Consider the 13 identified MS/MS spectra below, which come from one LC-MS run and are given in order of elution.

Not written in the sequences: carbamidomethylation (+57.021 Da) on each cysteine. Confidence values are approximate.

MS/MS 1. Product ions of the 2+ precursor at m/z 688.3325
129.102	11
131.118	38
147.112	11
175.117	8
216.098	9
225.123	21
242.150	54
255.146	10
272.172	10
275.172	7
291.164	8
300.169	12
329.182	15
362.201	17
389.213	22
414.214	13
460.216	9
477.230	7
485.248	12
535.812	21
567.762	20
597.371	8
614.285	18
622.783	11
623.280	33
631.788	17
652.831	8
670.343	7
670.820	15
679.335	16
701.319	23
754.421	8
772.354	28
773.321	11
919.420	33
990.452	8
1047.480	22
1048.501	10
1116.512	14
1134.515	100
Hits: {"IQSGAFASHDAGSK": "very strong, 99%"}
Elemental formula: C58H90N18O21
Precursor error: -1.7 ppm
Backbone bonds with an ion: 12 of 13
Fragment annotation:
1134.515 → y12
242.150 → b2
919.420 → y9
623.280 → y13-NH3 2+
772.354 → y8
701.319 → y7
1047.480 → y11
225.123 → b2-NH3
567.762 → y12 2+
614.285 → y6
362.201 → y4
631.788 → y13 2+
679.335 → p-H2O 2+
329.182 → b3
1116.512 → y12-H2O
622.783 → y13-H2O 2+
147.112 → y1
129.102 → y1-H2O
216.098 → internal QS
460.216 → y9 2+
291.164 → y3
990.452 → y10
477.230 → y5

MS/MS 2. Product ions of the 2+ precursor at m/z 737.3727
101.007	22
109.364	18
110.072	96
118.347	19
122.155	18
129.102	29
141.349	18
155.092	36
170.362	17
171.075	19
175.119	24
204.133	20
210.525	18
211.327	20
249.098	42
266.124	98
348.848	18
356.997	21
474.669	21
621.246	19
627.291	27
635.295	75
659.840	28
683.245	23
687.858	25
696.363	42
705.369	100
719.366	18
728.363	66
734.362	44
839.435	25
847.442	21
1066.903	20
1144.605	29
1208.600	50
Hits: {"HQTM[+15.9949]ILVGETGSGK": "strong, 90%"}
Elemental formula: C61H104N18O22S
Precursor error: +1.0 ppm
Backbone bonds with an ion: 5 of 13
Organism: Marchantia polymorpha
Fragment annotation:
705.369 → p-CH4SO 2+
266.124 → b2
110.072 → immonium H
635.295 → y7
728.363 → p-H2O 2+
1208.600 → y12
734.362 → y8
249.098 → b2-NH3
129.102 → y1-H2O
1144.605 → y12-CH4SO
659.840 → y13-H2O 2+
627.291 → b5
839.435 → b7
847.442 → y9
204.133 → y2

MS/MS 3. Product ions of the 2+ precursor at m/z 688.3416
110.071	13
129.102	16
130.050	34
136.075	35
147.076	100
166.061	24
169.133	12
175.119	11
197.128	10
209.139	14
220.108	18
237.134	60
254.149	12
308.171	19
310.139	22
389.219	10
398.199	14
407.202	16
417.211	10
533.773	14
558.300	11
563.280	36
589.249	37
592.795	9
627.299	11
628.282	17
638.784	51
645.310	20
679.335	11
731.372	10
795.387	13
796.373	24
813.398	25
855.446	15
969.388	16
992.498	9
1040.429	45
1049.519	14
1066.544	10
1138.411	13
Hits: {"QLHEHPAPVGYQ": "strong, 90%"}
Elemental formula: C62H90N18O18
Precursor error: +0.4 ppm
Backbone bonds with an ion: 4 of 11
Organism: Marchantia polymorpha
Fragment annotation:
147.076 → y1
563.280 → y5
136.075 → immonium Y
130.050 → y1-NH3
813.398 → b7
796.373 → b7-NH3
310.139 → y2
645.310 → b5
628.282 → b5-NH3
407.202 → b7 2+
398.199 → b7-H2O 2+
1049.519 → b10-NH3
533.773 → b10 2+
110.071 → immonium H
795.387 → b7-H2O
254.149 → internal PVG
169.133 → internal PV-CO
679.335 → p-H2O 2+
627.299 → b5-H2O
197.128 → internal PV
731.372 → y7
417.211 → internal PVGY
1066.544 → b10
992.498 → b9-NH3

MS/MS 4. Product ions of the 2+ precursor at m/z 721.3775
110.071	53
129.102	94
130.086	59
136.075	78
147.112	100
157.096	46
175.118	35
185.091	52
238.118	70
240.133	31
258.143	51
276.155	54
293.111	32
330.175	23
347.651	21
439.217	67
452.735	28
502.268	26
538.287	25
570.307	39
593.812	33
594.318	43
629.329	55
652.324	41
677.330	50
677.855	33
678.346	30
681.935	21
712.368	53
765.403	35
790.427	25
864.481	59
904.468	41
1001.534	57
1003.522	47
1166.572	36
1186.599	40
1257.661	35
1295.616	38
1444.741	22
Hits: {"SPAGQHVINVYEK": "very strong, 99%"}
Elemental formula: C64H100N18O20
Precursor error: +3.0 ppm
Backbone bonds with an ion: 11 of 12
Fragment annotation:
147.112 → y1
129.102 → y1-H2O
136.075 → immonium Y
238.118 → b3-H2O
439.217 → y3
130.086 → y1-NH3
864.481 → y7
1001.534 → y8
629.329 → y11 2+
276.155 → y2
712.368 → p-H2O 2+
110.071 → immonium H
185.091 → b2
258.143 → y2-H2O
677.330 → b7
1003.522 → b10
157.096 → a2
594.318 → y10 2+ M+1
904.468 → b9
652.324 → y5
1186.599 → y10
1295.616 → b12
1166.572 → b11
765.403 → y6
1257.661 → y11
593.812 → y10 2+
677.855 → y12 2+
293.111 → internal YE
452.735 → b9 2+
502.268 → b10 2+
538.287 → y4
790.427 → b8

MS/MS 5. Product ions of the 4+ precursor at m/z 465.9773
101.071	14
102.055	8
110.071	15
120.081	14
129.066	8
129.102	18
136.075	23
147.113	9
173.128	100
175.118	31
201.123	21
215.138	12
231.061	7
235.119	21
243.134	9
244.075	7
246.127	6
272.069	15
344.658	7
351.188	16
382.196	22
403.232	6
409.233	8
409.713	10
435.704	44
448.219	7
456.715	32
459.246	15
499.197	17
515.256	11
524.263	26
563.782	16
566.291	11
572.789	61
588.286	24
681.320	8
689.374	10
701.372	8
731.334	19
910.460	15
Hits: {"SLQCIDPHTKDYVER": "very strong, 99%"}
Elemental formula: C79H125N23O27S
Precursor error: -1.9 ppm
Backbone bonds with an ion: 8 of 14
Organism: Marchantia polymorpha
Fragment annotation:
173.128 → a2
572.789 → y9 2+
175.118 → y1
524.263 → y8 2+
136.075 → immonium Y
382.196 → y9 3+
201.123 → b2
235.119 → internal PH
563.782 → y9-H2O 2+
110.071 → immonium H
910.460 → y7
101.071 → immonium Q
515.256 → y8-H2O 2+
566.291 → y4
102.055 → immonium E
681.320 → y5
403.232 → y3

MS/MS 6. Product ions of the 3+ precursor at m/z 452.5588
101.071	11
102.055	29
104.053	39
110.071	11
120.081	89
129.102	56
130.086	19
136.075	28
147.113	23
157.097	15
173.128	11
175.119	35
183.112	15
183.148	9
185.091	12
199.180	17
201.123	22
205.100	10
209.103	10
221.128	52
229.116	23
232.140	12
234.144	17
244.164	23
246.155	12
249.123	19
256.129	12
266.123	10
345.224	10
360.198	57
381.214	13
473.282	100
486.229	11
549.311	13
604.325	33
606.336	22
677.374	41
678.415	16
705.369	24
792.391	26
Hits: {"TFTTAETMLNAR": "very strong, 99%"}
Elemental formula: C57H94N16O20S
Precursor error: -0.4 ppm
Backbone bonds with an ion: 7 of 11
Fragment annotation:
473.282 → y4
120.081 → immonium F
360.198 → y3
221.128 → a2
104.053 → immonium M
175.119 → y1
604.325 → y5
102.055 → immonium E
705.369 → y6
249.123 → b2
246.155 → y2

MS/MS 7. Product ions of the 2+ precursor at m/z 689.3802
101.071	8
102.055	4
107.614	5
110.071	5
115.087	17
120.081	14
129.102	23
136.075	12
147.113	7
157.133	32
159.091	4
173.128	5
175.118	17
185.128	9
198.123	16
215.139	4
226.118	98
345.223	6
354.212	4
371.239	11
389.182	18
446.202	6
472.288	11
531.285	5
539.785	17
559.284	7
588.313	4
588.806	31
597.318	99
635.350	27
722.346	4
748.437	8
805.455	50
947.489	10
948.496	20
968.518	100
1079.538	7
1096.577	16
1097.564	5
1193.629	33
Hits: {"AIPQYGLYTPVR": "very strong, 99%"}
Elemental formula: C65H100N16O17
Precursor error: +0.4 ppm
Backbone bonds with an ion: 9 of 11
Fragment annotation:
968.518 → y8
597.318 → y10 2+
226.118 → internal PQ
805.455 → y7
1193.629 → y10
157.133 → a2
588.806 → y10-NH3 2+
635.350 → y5
389.182 → internal PQY
175.118 → y1
539.785 → y9-H2O 2+
198.123 → internal PQ-CO
1096.577 → y9
136.075 → immonium Y
472.288 → y4
371.239 → y3
185.128 → b2
748.437 → y6
101.071 → immonium Q
559.284 → internal PQYGL
446.202 → internal PQYG
354.212 → y3-NH3
722.346 → internal PQYGLY
588.313 → y10-H2O 2+

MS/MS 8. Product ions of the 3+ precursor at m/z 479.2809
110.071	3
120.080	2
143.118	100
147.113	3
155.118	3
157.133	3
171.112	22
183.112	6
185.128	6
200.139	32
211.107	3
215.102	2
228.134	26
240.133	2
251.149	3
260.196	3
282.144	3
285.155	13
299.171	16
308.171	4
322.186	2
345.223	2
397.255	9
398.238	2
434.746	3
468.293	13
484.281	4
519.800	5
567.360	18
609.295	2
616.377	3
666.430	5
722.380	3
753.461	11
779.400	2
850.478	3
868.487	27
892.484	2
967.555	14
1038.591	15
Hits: {"GINLAVDSVVAHLK": "very strong, 99%"}
Elemental formula: C64H110N18O19
Precursor error: +1.0 ppm
Backbone bonds with an ion: 12 of 13
Fragment annotation:
143.118 → a2
200.139 → internal IN-CO
868.487 → y8
228.134 → internal IN
171.112 → b2
567.360 → y5
299.171 → internal NLA
1038.591 → y10
967.555 → y9
468.293 → y4
285.155 → b3
753.461 → y7
397.255 → y3
185.128 → internal LA
519.800 → y10 2+
666.430 → y6
308.171 → internal VAH
484.281 → y9 2+
260.196 → y2
157.133 → internal LA-CO
251.149 → internal HL
110.071 → immonium H
147.113 → y1
434.746 → y8 2+
850.478 → y8-H2O
215.102 → internal VD
398.238 → b4
322.186 → internal AHL

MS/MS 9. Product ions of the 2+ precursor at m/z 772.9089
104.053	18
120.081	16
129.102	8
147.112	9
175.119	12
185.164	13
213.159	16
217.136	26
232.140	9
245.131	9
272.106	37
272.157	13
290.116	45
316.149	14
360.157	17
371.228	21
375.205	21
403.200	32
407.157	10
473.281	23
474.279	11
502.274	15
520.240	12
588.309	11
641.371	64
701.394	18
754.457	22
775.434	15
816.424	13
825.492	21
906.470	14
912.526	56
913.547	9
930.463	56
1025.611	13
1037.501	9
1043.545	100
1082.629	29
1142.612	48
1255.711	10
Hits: {"MSALVINDLDAGLGR": "very strong, 99%"}
Elemental formula: C65H113N19O22S
Precursor error: +0.3 ppm
Backbone bonds with an ion: 10 of 14
Organism: Marchantia polymorpha
Fragment annotation:
1043.545 → y10
930.463 → y9
1142.612 → y11
290.116 → b3
272.106 → b3-H2O
403.200 → b4
473.281 → y5
375.205 → a4
371.228 → internal SALV
104.053 → immonium M
701.394 → y7
213.159 → internal LV
502.274 → b5
185.164 → internal LV-CO
816.424 → y8
272.157 → internal SAL
175.119 → y1
588.309 → y6
1255.711 → y12
232.140 → y2

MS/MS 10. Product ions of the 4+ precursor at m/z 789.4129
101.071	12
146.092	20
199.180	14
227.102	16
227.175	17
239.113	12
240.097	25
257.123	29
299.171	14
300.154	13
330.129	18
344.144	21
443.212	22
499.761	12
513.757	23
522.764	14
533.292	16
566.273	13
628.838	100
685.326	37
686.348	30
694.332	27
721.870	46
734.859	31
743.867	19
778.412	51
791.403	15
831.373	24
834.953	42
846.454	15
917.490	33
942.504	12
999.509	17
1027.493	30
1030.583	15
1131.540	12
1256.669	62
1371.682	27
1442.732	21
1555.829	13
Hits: {"QQPVHSNGPVLDDVILADPEIAEAIKEEK": "strong, 90%"}
Elemental formula: C138H224N36O48
Precursor error: +1.0 ppm
Backbone bonds with an ion: 13 of 28
Organism: Marchantia polymorpha
Fragment annotation:
628.838 → y11 2+
1256.669 → y11
778.412 → y14 2+
721.870 → y13 2+
834.953 → y15 2+
685.326 → b13-H2O 2+
917.490 → y8
734.859 → b14-H2O 2+
1027.493 → b10-NH3
686.348 → y12 2+
257.123 → b2
694.332 → b13 2+
240.097 → b2-NH3
831.373 → b8-NH3
513.757 → b10-H2O 2+
443.212 → internal VLDD
1442.732 → y13
344.144 → internal LDD
743.867 → b14 2+
330.129 → internal DDV
999.509 → y18 2+
227.175 → internal IL
533.292 → y4
227.102 → internal PE
846.454 → y7
791.403 → b15-H2O 2+
1030.583 → y9
199.180 → internal IL-CO
522.764 → b10 2+
300.154 → internal LAD
1555.829 → y14
239.113 → b2-H2O
101.071 → a1

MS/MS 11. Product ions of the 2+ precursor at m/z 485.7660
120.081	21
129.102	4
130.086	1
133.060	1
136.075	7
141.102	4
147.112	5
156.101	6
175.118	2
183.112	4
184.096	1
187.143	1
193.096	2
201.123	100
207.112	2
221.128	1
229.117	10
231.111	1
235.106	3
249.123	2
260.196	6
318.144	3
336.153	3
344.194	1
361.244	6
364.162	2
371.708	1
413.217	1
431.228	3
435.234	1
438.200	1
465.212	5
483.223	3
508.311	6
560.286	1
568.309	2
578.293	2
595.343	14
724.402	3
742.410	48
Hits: {"DIFSFTLK": "very strong, 99%"}
Elemental formula: C47H71N9O13
Precursor error: +0.3 ppm
Backbone bonds with an ion: 6 of 7
Organism: Marchantia polymorpha
Fragment annotation:
201.123 → a2
742.410 → y6
120.081 → immonium F
595.343 → y5
229.117 → b2
361.244 → y3
508.311 → y4
260.196 → y2
147.112 → y1
129.102 → y1-H2O
235.106 → internal FS
318.144 → internal SFT-H2O
724.402 → y6-H2O
483.223 → internal FSFT
336.153 → internal SFT
207.112 → internal FS-CO
249.123 → internal FT
130.086 → y1-NH3
371.708 → y6 2+
231.111 → internal FT-H2O
221.128 → internal FT-CO

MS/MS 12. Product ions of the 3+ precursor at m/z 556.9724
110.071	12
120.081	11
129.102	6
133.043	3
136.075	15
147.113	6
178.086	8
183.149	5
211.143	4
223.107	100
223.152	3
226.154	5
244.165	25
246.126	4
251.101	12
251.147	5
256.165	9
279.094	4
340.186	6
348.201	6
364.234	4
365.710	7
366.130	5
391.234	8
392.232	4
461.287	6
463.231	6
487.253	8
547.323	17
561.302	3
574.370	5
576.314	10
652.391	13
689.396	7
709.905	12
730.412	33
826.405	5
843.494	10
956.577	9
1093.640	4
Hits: {"SYDPLHLIPLEFPK": "very strong, 99%"}
Elemental formula: C81H121N17O21
Precursor error: +1.8 ppm
Backbone bonds with an ion: 9 of 13
Fragment annotation:
223.107 → a2
730.412 → y6
244.165 → y2
547.323 → y9 2+
136.075 → immonium Y
652.391 → y11 2+
709.905 → y12 2+
110.071 → immonium H
251.101 → b2
120.081 → immonium F
843.494 → y7
956.577 → y8
391.234 → y3
487.253 → internal PLEF
365.710 → y6 2+
340.186 → internal PLE
129.102 → y1-H2O
463.231 → internal DPLH
461.287 → internal PLHL
348.201 → internal PLH
147.113 → y1
574.370 → internal PLHLI
826.405 → b7
183.149 → internal PL-CO
366.130 → b3
226.154 → y2-H2O
1093.640 → y9
364.234 → internal LHL
211.143 → internal PL

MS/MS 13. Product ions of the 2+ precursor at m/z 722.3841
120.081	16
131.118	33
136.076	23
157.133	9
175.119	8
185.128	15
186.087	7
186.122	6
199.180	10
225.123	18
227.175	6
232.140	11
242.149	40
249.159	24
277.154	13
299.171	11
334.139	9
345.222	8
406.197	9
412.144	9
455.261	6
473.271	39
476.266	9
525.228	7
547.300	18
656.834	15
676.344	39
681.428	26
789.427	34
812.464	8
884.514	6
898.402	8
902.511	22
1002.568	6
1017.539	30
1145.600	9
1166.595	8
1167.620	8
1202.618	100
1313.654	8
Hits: {"LQGQDLIEAMLGR": "very strong, 99%"}
Elemental formula: C61H106N18O20S
Precursor error: -1.0 ppm
Backbone bonds with an ion: 11 of 12
Fragment annotation:
1202.618 → y11
242.149 → b2
676.344 → y6
789.427 → y7
1017.539 → y9
902.511 → y8
225.123 → b2-NH3
547.300 → y5
656.834 → y12-H2O 2+
232.140 → y2
299.171 → b3
199.180 → internal LI-CO
1145.600 → y10
476.266 → y4
1313.654 → y12-NH3
175.119 → y1
345.222 → y3
525.228 → b5-NH3
186.087 → internal QG
227.175 → internal LI

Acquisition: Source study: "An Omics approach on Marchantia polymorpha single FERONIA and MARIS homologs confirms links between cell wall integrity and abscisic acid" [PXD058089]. Source species: Marchantia polymorpha. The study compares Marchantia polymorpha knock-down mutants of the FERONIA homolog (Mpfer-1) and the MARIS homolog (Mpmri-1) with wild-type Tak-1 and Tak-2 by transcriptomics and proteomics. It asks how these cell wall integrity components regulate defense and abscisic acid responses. Sample conditions: run type: fraction series; material: thallus with rhizoids; pooled conditions: Tak-1, Tak-2, Mpfer-1, Mpmri-1; extract: strong cation exchange fractionation; fraction: SCX fraction 8. Proteins were cut into peptides with trypsin. Instrument: Q Exactive Plus (fragmentation by HCD).